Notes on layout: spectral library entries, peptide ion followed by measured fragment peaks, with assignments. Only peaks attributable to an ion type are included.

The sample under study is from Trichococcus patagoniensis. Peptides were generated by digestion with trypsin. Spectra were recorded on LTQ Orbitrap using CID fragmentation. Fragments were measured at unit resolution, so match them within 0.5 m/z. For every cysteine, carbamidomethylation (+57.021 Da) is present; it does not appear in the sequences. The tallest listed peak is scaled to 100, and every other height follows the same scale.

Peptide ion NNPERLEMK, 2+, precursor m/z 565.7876
212.1 4 b2-NH3
228.9 9 b2
451.9 24 y7^2+
455.1 2 b4
508.8 10 y8^2+
520.2 3 y4
676.4 6 y5
724.3 6 b6
853.2 100 b7
854.3 9 b7 isotope
884.4 5 y7-H2O
902.3 58 y7
903.2 4 y7 isotope
984.2 31 b8
985.3 9 b8 isotope
Posterior probability: 0.99

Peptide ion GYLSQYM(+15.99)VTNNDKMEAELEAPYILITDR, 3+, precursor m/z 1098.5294
859.3 5 b7
922.4 9 b16-H2O^2+
931.3 6 b16^2+
987.0 9 b17-H2O^2+
990.4 62 y8
991.2 7 y8 isotope
995.8 15 b17^2+
1043.8 8 b18-NH3^2+ or b18-H2O^2+
1052.3 49 b18^2+
1059.3 5 b9
1061.5 30 y9
1116.8 21 b19^2+
1143.5 28 b20-H2O^2+
1152.6 100 b20^2+
1190.5 19 y10
1191.6 9 y10 isotope
1291.6 10 y22^2+
1303.7 13 y11
1339.1 7 b23^2+
1373.1 5 y23^2+
1395.8 19 b24^2+
1452.0 22 b25^2+
1480.7 7 y25^2+
1503.6 9 y13
1560.3 8 b27^2+
1632.8 5 y14
Posterior probability: 0.95
Alternatives: GYLSQYMVTNNDKM(+15.99)EAELEAPYILITDR (confidence 0.05)